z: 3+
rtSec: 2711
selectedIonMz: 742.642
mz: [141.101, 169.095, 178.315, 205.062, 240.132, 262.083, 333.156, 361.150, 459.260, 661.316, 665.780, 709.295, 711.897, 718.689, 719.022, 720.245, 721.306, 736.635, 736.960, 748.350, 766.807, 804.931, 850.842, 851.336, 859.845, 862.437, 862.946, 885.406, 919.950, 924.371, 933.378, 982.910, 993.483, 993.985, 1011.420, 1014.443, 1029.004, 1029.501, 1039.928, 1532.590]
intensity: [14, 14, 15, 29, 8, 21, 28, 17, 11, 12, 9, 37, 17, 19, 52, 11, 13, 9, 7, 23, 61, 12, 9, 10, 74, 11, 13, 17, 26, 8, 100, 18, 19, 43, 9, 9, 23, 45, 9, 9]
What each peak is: 205.06: b2+, 262.08: b3+, 333.16: a4+, 361.15: b4+, 459.26: y4+, 661.32: y6+, 665.78: y12++, 709.30: y13++, 721.31: prec-CH4SO+++, 736.64: prec-H2O+++, 736.96: prec-NH3+++, 748.35: y7+, 766.81: y14++, 850.84: y15-H2O++, 851.34: y15-NH3++, 859.85: y15++, 885.41: y8+, 924.37: y16-H2O++, 933.38: y16++, 982.91: y17++, 1011.42: y18++, 1014.44: y9+, 1039.93: y19++, 1532.59: y14+
Possible peptides:
- M[Oxidation]GGVFWDSSNDEHSSDNAVR | very high, 99%
PTMs: oxidation on M1
Monoisotopic mass: 2224.9080 Da
Bond coverage: 13 of 19
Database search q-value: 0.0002
Measured neutral mass: 2224.904 Da
Order taken from the database: S9-D11, S15-D16, N17-R20

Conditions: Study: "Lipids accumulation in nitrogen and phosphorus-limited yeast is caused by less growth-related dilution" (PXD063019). Organisms in this study: Yarrowia lipolytica and Rhodotorula toruloides. Sample conditions: strain: IFO0880; material: cells; method: label-free data-dependent acquisition, Orbitrap Fusion Lumos. Cleaved with trypsin. Fragmentation was carried out by HCD.